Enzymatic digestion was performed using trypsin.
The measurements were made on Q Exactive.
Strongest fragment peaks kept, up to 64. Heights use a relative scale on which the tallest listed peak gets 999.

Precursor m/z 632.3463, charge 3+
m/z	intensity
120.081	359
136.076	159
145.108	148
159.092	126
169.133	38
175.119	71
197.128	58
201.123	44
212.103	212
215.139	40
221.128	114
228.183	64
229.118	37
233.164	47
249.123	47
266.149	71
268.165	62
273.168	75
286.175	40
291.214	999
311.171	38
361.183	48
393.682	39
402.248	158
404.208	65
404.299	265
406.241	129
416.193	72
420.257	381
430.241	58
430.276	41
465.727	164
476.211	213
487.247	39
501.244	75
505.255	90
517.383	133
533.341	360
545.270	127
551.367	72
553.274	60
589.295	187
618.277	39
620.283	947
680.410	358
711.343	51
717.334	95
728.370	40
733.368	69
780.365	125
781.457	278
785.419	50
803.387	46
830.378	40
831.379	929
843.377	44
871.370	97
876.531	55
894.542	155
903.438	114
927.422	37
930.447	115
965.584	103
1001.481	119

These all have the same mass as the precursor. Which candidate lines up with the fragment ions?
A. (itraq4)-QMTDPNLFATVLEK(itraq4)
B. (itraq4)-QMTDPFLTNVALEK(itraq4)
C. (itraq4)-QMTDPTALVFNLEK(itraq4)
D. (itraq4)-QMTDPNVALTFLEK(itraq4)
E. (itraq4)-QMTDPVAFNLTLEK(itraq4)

Pick D, (itraq4)-QMTDPNVALTFLEK(itraq4).

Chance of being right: 99%
Identified fragments:
291.21  y(1)
620.28  b(4)
831.38  b(6)
420.26  y(2)
533.34  y(3)
120.08  Imm-F
680.41  y(4)
781.46  y(5)
212.10  internal-PN
402.25  y(2)-H2O
894.54  y(6)
145.11  cleaved tag
1001.48  b(8)
930.45  b(7)
221.13  internal-TF-CO
965.58  y(7)
717.33  b(5)
505.26  b(3)
273.17  b(1)
404.21  b(2)
268.17  internal-ALT-H2O
197.13  internal-LT-H2O
876.53  y(6)-H2O
249.12  internal-TF
803.39  a(6)
286.18  internal-ALT
215.14  internal-LT
487.25  b(3)-H2O
311.17  internal-PNV